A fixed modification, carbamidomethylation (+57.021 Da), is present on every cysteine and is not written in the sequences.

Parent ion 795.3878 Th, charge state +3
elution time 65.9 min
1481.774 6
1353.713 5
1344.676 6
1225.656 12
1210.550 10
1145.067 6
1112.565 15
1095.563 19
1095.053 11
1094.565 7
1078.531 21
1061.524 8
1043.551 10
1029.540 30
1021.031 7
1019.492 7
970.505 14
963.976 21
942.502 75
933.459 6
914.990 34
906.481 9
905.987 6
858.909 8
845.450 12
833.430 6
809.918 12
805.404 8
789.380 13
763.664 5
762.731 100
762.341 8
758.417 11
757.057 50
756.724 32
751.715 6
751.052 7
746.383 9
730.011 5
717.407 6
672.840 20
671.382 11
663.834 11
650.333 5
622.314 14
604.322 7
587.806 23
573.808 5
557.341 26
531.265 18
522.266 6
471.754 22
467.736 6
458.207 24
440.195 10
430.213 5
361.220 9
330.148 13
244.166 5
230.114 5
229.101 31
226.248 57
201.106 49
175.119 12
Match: PMTQPIHQQIS(ph)TPSSNPVSVR (confidence 95%); PMTQPIHQQIST(ph)PSSNPVSVR (confidence 5%)
PTMs: phosphorylation on S11 | Formula: C98H163N30O35PS | Calculated mass: 2383.1355 Da | Mass error: +2.5 ppm | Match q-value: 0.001 | Protein: Calcium-dependent protein kinase 21 (CPK21, Q9ZSA2) | Species: Arabidopsis thaliana | Observed mass: 2383.142 Da | Order taken from the database: P1-M2, P5-I6, P17-V18, S19-V20
Fragment matches (first sequence): y1+ at 175.12; a2+ at 201.11; b2+ at 229.10; int TQ at 230.11; b3+ at 330.15; y3+ at 361.22; a4+ at 430.21; b4-H2O+ at 440.20; b4+ at 458.21; y9++ at 471.75; b9++ at 531.27; y5+ at 557.34; b10++ at 587.81; int PIHQQ at 604.32; b11-H3PO4++ at 622.31; b6-H2O+ at 650.33; y6+ at 671.38; b12-H3PO4++ at 672.84; int PIHQQI at 717.41; y7+ at 758.42; precursor-H3PO4+++ at 762.73; precursor-H2O+++ at 789.38; b7+ at 805.40; y15-H3PO4++ at 809.92; y8+ at 845.45; y15++ at 858.91; y17-H3PO4++ at 914.99; b8+ at 933.46; y9+ at 942.50; y17++ at 963.98; y18-NH3++ at 1019.49; y19-H3PO4++ at 1029.54; y10+ at 1043.55; b9+ at 1061.52; y19++ at 1078.53; y20-H3PO4++ at 1095.05; y20-H3PO4++ isotope at 1095.56; y11-H3PO4+ at 1112.57; y11+ at 1210.55; y12-H3PO4+ at 1225.66; b12-H3PO4+ at 1344.68; y13-H3PO4+ at 1353.71; y14-H3PO4+ at 1481.77

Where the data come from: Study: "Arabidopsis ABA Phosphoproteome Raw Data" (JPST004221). The sample under study is from Arabidopsis thaliana. Sample details: strain: Col-0; genotype: wild type; material: shoot; treatment: abscisic acid (ABA); dose: 50 µM; time: 90 min; extract: phosphopeptide enrichment (HAMMOC). Digestion enzyme: trypsin. Recorded with HCD fragmentation (instrument: Q Exactive).